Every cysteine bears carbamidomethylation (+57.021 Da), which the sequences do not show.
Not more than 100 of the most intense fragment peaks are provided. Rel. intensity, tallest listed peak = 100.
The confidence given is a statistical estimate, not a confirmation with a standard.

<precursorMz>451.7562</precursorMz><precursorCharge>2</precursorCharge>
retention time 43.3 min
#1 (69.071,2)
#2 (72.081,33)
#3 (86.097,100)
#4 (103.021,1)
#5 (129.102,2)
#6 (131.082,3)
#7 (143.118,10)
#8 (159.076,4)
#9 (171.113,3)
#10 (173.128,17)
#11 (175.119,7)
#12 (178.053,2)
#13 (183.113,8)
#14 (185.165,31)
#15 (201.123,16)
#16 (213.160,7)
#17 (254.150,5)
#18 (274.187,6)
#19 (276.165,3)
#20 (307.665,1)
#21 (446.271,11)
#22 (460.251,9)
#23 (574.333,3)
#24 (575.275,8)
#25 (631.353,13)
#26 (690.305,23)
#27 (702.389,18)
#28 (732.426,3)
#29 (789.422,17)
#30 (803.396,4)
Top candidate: ISAGQGLTR
Conf.: 0.99
Mods: none
Molecular formula: C37H67N13O13
Theoretical neutral mass: 901.4981 Da
Precursor mass error: -0.3 ppm
Matched intensity: 64%
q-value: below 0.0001
Order taken from the database: G6-L7
Ion assignments: {"Imm-L/I": 86.097, "SA-CO internal": 131.082, "GL-CO internal": 143.118, "SA internal": 159.076, "GL internal": 171.113, "a(2)": 173.128, "y(1)": 175.119, "b(2)-H2O": 183.113, "b(2)": 201.123, "b(3)-H2O": 254.150, "y(2)": 276.165, "y(6)-NH3++": 307.665, "y(4)": 446.271, "y(5)": 574.333, "y(6)": 631.353, "y(7)": 702.389, "y(8)": 789.422}

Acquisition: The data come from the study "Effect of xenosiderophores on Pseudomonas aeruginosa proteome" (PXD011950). The specimen is from Pseudomonas aeruginosa PAO1. Conditions of this sample: strain: PAO1; material: cell lysate; medium: iron-starvation medium. Proteins were subjected to digestion with trypsin. The peptides were measured on Q Exactive.